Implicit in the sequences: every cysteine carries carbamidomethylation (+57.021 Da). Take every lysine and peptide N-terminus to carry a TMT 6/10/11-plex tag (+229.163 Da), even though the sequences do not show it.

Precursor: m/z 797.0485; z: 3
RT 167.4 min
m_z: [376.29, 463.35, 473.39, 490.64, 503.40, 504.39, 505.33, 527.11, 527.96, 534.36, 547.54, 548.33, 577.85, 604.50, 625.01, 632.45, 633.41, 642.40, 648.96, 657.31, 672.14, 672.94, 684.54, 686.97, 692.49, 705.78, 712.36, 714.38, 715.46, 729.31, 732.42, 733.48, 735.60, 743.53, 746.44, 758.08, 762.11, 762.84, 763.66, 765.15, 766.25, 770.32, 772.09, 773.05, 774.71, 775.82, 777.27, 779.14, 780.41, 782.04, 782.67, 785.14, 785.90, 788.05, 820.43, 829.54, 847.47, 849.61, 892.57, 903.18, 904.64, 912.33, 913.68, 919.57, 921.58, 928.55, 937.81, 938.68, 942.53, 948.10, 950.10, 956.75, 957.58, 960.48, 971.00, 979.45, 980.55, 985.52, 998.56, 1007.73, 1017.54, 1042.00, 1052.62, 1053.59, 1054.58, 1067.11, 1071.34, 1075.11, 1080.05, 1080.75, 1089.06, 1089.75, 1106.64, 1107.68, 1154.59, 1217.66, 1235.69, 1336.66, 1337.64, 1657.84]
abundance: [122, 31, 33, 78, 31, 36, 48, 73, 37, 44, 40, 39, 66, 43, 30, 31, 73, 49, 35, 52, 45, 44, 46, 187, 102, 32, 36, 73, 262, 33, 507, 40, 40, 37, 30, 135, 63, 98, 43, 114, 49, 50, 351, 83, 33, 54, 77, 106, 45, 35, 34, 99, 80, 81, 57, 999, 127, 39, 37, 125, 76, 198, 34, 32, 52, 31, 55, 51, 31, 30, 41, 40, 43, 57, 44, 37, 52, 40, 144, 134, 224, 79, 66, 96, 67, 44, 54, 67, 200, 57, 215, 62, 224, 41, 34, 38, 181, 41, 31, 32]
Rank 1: FWEVISDEHGIDPTGTYHG
Conf.: 0.99
PTMs: only the fixed ones; Chemical formula: C106[13C]4H154N25[15N]O34; Monoisotopic mass: 2388.1225 Da; Explained intensity: 53%; Bonds covered: 11 of 18; Measured neutral mass: 2388.124 Da; Peptide ends: one end was not made by the enzyme
Peaks accounted for: 376.29 [y3], 534.36 [y5], 732.42 [y7], 847.47 [y8], 960.48 [y9], 1017.54 [y10], 1154.59 [y11], 577.85 [y11²⁺], 642.40 [y12²⁺], 743.53 [y14²⁺], 849.61 [y16²⁺], 692.49 [b3], 904.64 [b5], 1106.64 [b7], 1235.69 [b8], 686.97 [b9²⁺], 715.46 [b10²⁺], 772.09 [b11²⁺], 1657.84 [b12], 829.54 [b12²⁺], 928.55 [b14²⁺], 1007.73 [b16²⁺], 1089.06 [b17²⁺], 714.38 [y7-H2O], 942.53 [y9-H2O], 1217.66 [b8-H2O], 1080.05 [b17-H2O²⁺], 733.48 [y7+i], 1107.68 [b7+i]

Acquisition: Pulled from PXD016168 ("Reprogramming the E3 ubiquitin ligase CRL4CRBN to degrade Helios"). Material from Homo sapiens was analysed. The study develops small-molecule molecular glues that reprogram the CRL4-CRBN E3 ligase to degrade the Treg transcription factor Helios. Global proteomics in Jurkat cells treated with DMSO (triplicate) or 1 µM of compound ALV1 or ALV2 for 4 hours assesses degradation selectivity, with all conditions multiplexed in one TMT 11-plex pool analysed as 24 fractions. Proteins were proteolysed with trypsin. Precursors were fragmented using CID; instrument: Orbitrap Fusion Lumos. The fragment scans are low resolution (about ±0.5 m/z).